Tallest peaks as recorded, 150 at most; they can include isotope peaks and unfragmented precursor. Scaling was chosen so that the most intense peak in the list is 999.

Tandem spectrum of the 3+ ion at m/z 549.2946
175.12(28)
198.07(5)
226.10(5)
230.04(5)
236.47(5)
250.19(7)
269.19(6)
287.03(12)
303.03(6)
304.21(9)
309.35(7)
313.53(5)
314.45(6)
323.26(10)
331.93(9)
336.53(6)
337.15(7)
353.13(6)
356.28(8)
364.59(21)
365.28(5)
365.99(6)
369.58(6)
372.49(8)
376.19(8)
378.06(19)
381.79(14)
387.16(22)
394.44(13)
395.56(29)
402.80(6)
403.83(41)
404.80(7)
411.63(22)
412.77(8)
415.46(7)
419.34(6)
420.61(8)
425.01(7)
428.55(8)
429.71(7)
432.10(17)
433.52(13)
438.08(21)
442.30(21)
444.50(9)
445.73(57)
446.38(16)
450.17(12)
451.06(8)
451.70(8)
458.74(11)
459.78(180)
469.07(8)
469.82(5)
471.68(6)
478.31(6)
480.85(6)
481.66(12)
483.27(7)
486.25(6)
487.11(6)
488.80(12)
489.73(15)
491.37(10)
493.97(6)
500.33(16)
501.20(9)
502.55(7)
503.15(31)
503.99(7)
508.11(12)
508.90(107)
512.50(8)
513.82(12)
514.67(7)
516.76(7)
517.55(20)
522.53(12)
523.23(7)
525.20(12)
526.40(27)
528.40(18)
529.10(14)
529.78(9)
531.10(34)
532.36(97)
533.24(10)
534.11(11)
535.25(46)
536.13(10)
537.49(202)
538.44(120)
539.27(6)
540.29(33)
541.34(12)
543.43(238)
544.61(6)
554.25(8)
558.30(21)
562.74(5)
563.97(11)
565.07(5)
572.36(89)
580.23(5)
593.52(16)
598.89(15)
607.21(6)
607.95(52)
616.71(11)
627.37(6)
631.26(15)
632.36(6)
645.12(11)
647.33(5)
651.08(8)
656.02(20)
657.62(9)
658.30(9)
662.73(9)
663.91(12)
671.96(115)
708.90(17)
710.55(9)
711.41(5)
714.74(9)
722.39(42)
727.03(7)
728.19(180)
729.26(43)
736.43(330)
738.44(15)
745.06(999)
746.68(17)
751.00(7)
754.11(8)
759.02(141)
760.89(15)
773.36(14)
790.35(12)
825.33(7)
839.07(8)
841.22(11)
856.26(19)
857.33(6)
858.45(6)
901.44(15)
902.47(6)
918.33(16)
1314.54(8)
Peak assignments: 736.43 b(11) 2+; 543.43 precursor-H2O 3+; 459.78 b(6) 2+; 728.19 y(6); 671.96 b(10) 2+; 572.36 b(8) 2+; 607.95 b(9) 2+; 729.26 y(6) 13C; 503.15 y(4); 395.56 b(5) 2+; 175.12 y(1); 558.30 b(3)-NH3; 364.59 y(6) 2+; 503.99 y(4) 13C
Candidate peptides:
  (+304.21)-RGGSQQPQAQQ(+0.98)R | 90%
  (+304.21)-RGGSQQPQAQ(+0.98)QR | 10%
The site of the modification is ambiguous.
Modified residues: a TMTpro tag on the N-terminus and deamidation on Q11
Calculated monoisotopic mass: 1644.8617 Da
Error: +0.2 ppm
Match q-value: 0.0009
Source protein: Sorbin and SH3 domain-containing protein 1 (SORBS1, Q9BX66)
Order taken from the database: R1-Q5, P7-Q8

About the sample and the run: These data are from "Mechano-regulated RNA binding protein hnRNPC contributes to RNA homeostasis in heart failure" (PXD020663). The sample analysed here came from Homo sapiens. Digestion was done with trypsin. Recorded with CID fragmentation (instrument: Orbitrap Fusion Lumos). Fragment masses are of low resolution, good to about 0.5 m/z.